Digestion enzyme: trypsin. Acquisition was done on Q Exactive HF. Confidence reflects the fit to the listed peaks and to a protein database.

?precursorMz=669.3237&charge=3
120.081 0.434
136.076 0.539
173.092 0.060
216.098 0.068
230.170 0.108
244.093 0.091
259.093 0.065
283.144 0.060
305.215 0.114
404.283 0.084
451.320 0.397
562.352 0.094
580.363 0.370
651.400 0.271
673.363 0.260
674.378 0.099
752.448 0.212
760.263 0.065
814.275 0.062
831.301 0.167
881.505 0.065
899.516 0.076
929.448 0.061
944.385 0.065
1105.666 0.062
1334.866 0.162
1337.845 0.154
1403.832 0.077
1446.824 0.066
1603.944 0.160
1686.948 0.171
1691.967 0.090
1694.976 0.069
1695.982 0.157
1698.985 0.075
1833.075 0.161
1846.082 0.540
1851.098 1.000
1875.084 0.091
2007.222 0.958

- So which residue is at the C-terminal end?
  Lysine (K).

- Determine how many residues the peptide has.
  The peptide has 14 residues.

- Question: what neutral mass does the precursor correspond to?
  A neutral mass of 2004.949 Da follows from (m/z − 1.00728) × 3.

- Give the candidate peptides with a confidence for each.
  NEEEEEAIYFTAEK[+304.2071]
Estimated confidence: 99%

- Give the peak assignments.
  136.076: imm(Y), 120.081: imm(F), 451.320: y1, 580.363: y2, 651.400: y3, 752.448: y4, 831.301: b7, 305.215: intact tag, 562.352: y2-18, 244.093: b2, 899.516: y5, 216.098: a2, 760.263: b6, 944.385: b8, 881.505: y5-18, 814.275: b7-17